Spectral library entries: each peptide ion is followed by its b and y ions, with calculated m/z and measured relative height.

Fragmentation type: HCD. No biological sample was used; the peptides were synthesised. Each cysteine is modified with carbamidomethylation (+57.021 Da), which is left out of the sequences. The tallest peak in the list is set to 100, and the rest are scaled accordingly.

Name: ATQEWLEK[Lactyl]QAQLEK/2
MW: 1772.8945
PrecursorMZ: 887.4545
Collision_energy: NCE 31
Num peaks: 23
147.113 39 y_1+
173.092 17 b_2+
276.155 42 y_2+
301.151 23 b_3+
389.239 36 y_3+
430.193 72 b_4+
517.298 31 y_4+
579.822 4 y_9++
588.335 38 y_5+
616.273 23 b_5+
693.338 3 b_11++
716.394 42 y_6+
729.357 17 b_6+
814.402 1 b_13++
858.399 12 b_7+
916.510 54 y_7+
1045.552 66 y_8+
1058.515 7 b_8+
1158.636 100 y_9+
1186.574 3 b_9+
1257.611 1 b_10+
1344.716 45 y_10+
1473.758 14 y_11+

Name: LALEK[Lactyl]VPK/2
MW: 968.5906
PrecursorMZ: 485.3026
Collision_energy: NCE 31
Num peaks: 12
147.113 34 y_1+
185.128 100 b_2+
244.166 68 y_2+
298.213 6 b_3+
343.234 12 y_3+
393.242 18 y_6++
412.250 1 b_7++
428.761 7 y_7++
543.350 36 y_4+
672.393 53 y_5+
785.477 68 y_6+
856.514 41 y_7+

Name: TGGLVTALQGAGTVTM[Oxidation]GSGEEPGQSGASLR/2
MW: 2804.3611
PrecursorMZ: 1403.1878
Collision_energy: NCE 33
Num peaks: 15
175.119 23 y_1+
216.098 14 b_3+
329.182 35 b_4+
375.235 11 y_3+
503.294 14 y_5+
590.326 26 y_6+
600.335 13 b_7+
713.419 12 b_8+
872.458 100 y_9+
1001.501 24 y_10+
1187.565 14 y_12+
1274.597 10 y_13+
1331.619 25 y_14+
1579.702 14 y_16+
1836.839 9 y_19+

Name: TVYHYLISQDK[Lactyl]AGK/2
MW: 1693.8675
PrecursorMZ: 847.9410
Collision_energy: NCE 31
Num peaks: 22
147.113 62 y_1+
201.123 95 b_2+
204.134 63 y_2+
275.171 82 y_3+
364.187 37 b_3+
475.287 60 y_4+
553.287 5 b_9++
590.314 69 y_5+
610.801 19 b_10++
664.309 70 b_5+
666.351 45 y_11++
718.373 7 y_6+
777.393 42 b_6+
805.405 88 y_7+
890.477 15 b_7+
918.489 49 y_8+
1031.573 100 y_9+
1194.636 74 y_10+
1220.595 4 b_10+
1331.695 22 y_11+
1420.711 5 b_11+
1548.769 8 b_13+

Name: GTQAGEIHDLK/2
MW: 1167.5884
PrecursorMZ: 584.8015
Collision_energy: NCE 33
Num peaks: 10
147.113 92 y_1+
159.076 71 b_2+
260.197 41 y_2+
287.135 100 b_3+
313.187 44 y_5++
358.172 52 b_4+
415.194 38 b_5+
512.283 44 y_4+
544.236 62 b_6+
657.320 69 b_7+

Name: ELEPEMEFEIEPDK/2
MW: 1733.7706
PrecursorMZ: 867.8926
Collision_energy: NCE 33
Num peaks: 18
147.113 17 y_1+
243.134 43 b_2+
262.140 16 y_2+
359.193 100 y_3+
372.177 6 b_3+
488.235 19 y_4+
601.319 15 y_5+
682.308 15 y_11++
729.312 2 b_6+
730.362 16 y_6+
858.355 3 b_7+
877.430 26 y_7+
1005.423 15 b_8+
1006.473 20 y_8+
1137.513 30 y_9+
1266.556 16 y_10+
1363.609 47 y_11+
1492.651 4 y_12+

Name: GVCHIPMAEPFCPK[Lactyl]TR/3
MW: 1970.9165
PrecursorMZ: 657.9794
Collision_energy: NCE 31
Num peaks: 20
157.097 13 b_2+
175.119 36 y_1+
276.167 2 y_2+
287.171 10 y_4++
317.128 1 b_3+
476.283 5 y_3+
553.769 1 y_8++
567.271 5 b_5+
573.336 100 y_4+
654.807 2 y_10++
733.366 1 y_5+
759.876 1 y_12++
848.886 1 b_14++
866.401 1 b_8+
899.410 3 b_15++
908.421 2 y_14++
977.487 1 y_7+
995.444 1 b_9+
1092.496 1 b_10+
1496.648 1 b_13+

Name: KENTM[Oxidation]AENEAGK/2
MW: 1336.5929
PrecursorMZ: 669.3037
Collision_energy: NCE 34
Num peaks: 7
147.113 100 y_1+
204.134 11 y_2+
258.145 82 b_2+
275.171 57 y_3+
518.257 21 y_5+
620.271 48 b_5+
1063.436 19 b_9+